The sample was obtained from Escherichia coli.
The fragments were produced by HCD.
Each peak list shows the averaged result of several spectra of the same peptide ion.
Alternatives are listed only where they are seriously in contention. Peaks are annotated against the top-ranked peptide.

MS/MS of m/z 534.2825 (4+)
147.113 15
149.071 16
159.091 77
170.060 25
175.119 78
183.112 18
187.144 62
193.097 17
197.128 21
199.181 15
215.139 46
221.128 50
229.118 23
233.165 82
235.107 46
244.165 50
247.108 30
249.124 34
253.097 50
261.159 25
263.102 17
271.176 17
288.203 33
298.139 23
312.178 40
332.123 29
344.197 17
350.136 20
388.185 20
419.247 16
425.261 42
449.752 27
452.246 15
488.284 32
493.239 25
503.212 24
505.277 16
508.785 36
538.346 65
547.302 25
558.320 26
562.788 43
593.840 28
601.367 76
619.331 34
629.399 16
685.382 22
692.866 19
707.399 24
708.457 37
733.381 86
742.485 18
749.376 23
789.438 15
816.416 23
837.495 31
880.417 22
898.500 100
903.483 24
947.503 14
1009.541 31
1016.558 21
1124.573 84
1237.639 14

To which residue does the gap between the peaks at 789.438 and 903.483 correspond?
The interval measures 114.045 and matches asparagine (N), residue mass 114.043.

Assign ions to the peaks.
147.113 [y1], 244.165 [y2], 247.108 [a2], 388.185 [b3], 452.246 [y8^2], 503.212 [b4], 508.785 [y9^2], 558.320 [y10^2], 593.840 [y11^2], 707.399 [y14^2], 789.438 [y7], 903.483 [y8], 1016.558 [y9]

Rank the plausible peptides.
E(pyro)YLDFAGGIAVLNTGHLHPK
Probability: 0.99
Not ruled out: nothing close

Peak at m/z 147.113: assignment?
For m/z 147.113, the assignment is y1: the last residue (K), charge 1+.